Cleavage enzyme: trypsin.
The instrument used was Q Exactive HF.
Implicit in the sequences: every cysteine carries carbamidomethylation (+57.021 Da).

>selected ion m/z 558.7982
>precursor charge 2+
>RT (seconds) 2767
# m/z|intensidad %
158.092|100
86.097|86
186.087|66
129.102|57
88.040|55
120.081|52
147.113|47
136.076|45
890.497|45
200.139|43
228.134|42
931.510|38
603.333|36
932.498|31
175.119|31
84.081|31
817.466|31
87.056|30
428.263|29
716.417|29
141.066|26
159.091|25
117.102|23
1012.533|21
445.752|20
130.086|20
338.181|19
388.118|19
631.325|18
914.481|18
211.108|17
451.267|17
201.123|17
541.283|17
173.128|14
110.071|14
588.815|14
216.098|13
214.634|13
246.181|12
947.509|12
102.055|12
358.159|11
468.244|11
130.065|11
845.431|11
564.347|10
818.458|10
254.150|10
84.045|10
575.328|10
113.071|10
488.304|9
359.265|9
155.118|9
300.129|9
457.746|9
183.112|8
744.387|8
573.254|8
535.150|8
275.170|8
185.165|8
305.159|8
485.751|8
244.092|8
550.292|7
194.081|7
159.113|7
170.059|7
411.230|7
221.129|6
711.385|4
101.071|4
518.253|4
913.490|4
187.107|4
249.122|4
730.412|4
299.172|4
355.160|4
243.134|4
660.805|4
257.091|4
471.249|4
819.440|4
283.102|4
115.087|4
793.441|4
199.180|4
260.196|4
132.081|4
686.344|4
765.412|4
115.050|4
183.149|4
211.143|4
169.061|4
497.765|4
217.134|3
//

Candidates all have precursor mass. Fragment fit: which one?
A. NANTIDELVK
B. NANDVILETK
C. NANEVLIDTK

Answer: A

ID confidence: 99%
Peak annotations:
a2: 158.092
imm L/I: 86.097
b2: 186.087
y1-H2O: 129.102
imm D: 88.040
y1: 147.113
y8: 931.510
y5: 603.333
imm K-NH3: 84.081
y7: 817.466
a1: 87.056
y6: 716.417
y1-NH3: 130.086
y8-NH3: 914.481
y2: 246.181
imm E: 102.055
internal IDE: 358.159
imm E-H2O: 84.045
y4: 488.304
y3: 359.265
b3: 300.129
y8-NH3 2+: 457.746
y8-H2O: 913.490
b3-NH3: 283.102
b2-NH3: 169.061